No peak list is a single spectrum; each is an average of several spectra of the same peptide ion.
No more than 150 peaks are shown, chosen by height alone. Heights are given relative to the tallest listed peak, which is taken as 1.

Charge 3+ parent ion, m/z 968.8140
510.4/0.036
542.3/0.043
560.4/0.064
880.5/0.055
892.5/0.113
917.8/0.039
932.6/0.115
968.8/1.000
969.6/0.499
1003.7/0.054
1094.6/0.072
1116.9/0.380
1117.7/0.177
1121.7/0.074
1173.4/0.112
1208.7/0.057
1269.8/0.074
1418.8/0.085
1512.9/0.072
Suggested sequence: HSATYLPEVAGHEGWTHVETIDSLVR [low, 60%]; else something unlisted [low, 40%]
Peak annotations: 932.6 = y8; 1269.8 = y11; 1512.9 = y13; 1003.7 = y18++; 1116.9 = y20++; 1173.4 = y21++; 560.4 = b5

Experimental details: This sample is of Zea mays origin. The fragmentation method was HCD. Fragments were measured at unit resolution, so match them within 0.5 m/z.